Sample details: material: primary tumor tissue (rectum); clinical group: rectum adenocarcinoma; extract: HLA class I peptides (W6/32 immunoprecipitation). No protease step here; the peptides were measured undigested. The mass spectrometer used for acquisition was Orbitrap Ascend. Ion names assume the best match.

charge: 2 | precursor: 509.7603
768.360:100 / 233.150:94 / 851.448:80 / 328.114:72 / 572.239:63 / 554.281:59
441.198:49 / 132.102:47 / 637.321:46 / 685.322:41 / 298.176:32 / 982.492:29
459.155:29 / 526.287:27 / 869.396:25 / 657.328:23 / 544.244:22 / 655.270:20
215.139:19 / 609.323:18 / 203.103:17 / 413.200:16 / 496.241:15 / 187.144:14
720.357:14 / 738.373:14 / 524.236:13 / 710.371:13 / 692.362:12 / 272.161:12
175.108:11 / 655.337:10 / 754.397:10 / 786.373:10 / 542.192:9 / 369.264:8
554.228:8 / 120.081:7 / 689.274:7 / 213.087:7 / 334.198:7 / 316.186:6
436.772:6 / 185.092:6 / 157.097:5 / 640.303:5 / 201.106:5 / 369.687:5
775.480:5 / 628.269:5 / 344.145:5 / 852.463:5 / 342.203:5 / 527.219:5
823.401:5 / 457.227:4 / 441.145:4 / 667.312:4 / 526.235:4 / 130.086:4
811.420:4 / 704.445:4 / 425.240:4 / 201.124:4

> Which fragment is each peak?
132.102 (y1 +L); 233.150 (y2 +T); 334.198 (y3 +T); 459.155 (b4); 572.239 (b5 +L); 685.322 (b6 +L); 786.373 (b7 +T); 215.139 (y2-H2O); 316.186 (y3-H2O); 441.145 (b4-H2O); 554.228 (b5-H2O); 667.312 (b6-H2O); 768.360 (b7-H2O); 201.106 (a2); 544.244 (a5); 657.328 (a6); 328.114 (int(PDD)); 342.203 (int(DLL)); 344.145 (int(DDL)); 441.198 (int(PDDL)); 457.227 (int(DDLL)); 554.281 (int(PDDLL))

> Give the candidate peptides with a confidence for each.
#1 MPDDLLTTL (secure, 99%)

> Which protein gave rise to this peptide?
Cyclic AMP-dependent transcription factor ATF-4 (ATF4, P18848), residues 108 to 116.

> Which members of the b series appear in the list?
b4, b5, b6 and b7.